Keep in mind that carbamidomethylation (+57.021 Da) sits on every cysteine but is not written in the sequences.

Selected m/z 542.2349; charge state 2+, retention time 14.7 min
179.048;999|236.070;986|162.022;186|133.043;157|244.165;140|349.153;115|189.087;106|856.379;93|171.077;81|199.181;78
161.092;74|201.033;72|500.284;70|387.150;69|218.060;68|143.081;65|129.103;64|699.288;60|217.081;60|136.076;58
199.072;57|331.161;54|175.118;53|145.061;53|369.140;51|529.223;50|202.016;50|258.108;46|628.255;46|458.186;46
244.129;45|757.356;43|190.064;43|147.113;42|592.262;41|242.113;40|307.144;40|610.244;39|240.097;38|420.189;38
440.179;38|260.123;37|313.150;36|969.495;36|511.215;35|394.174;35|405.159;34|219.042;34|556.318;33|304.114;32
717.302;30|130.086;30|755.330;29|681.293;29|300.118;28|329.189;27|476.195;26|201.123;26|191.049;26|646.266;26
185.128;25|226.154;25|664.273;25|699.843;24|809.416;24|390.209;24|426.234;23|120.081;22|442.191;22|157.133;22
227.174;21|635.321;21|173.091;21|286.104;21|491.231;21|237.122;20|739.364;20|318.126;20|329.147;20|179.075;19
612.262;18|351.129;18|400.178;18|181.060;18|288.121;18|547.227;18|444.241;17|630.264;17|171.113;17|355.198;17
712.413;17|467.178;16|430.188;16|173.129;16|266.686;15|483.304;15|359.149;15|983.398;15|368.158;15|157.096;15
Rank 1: STSESTAALGC
Estimated confidence: confident
Modifications: only the fixed ones; Chemical formula: C41H70N12O20S; Calculated monoisotopic mass: 1082.4550 Da; Precursor mass error: +0.2 ppm; Matched intensity: 57%; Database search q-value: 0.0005; Termini: one end was not made by the enzyme
Matched peaks:
y(1): 179.048
y(2): 236.070
imm C(cam): 133.043
y(3): 349.153
b(2): 189.087
b(2)-H2O: 171.077
a(2): 161.092
b(4)-H2O: 387.150
y(2)-H2O: 218.060
internal AA: 143.081
internal SE: 217.081
internal SE-H2O: 199.072
internal STAA: 331.161
b(3)-H2O: 258.108
internal TAA: 244.129
internal STA-H2O: 242.113
y(4): 420.189
internal STA: 260.123
b(4): 405.159
internal SES: 304.114
b(8)-H2O: 717.302
b(7)-H2O: 646.266
internal AL: 185.128
b(7): 664.273
internal AL-CO: 157.133
internal TA: 173.091
internal SES-H2O: 286.104
y(5): 491.231
internal LG: 171.113

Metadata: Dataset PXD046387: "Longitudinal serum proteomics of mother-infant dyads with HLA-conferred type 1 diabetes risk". Organism(s): Homo sapiens. Experimental condition: material: serum; clinical group: HLA-conferred type 1 diabetes risk; time: time of delivery. Digestion was done with trypsin. Fragment spectra were generated by HCD and measured on Q Exactive HF.